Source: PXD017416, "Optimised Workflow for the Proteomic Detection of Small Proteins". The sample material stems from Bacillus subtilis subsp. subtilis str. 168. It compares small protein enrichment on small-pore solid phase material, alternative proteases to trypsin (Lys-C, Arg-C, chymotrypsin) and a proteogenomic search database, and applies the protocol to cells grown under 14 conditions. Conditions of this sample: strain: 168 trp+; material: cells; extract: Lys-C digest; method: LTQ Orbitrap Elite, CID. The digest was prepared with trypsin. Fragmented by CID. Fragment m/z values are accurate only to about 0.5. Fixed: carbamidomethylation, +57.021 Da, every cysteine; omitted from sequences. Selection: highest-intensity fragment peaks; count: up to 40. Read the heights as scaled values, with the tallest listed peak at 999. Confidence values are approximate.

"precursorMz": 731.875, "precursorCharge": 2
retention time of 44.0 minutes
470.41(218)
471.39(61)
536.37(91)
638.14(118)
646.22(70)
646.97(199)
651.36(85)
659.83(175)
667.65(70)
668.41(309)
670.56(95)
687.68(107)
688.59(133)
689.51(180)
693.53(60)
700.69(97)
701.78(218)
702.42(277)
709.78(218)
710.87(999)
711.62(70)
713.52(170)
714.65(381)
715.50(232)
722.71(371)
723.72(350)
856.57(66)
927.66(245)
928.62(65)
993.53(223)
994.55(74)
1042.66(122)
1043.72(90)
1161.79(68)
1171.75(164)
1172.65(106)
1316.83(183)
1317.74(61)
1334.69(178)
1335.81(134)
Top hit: KYEDAEQEPLLK [0.99]
PTMs: none
Matched intensity: 34%
Protein match: Teichoic acid poly(glycerol phosphate) polymerase (tagF, P13485)
Protein positions: 117-128
Taxon: Bacillus subtilis
Order taken from the database: E6-E8, P9-L11
What each peak is: 470.41 [y4], 471.39 [y4 iso1], 536.37 [b4], 722.71 [parent-H2O++], 856.57 [y7], 927.66 [y8], 928.62 [y8 iso1], 993.53 [b8], 994.55 [b8 iso1], 1042.66 [y9], 1043.72 [y9 iso1], 1171.75 [y10], 1172.65 [y10 iso1], 1316.83 [b11], 1334.69 [y11], 1335.81 [y11 iso1]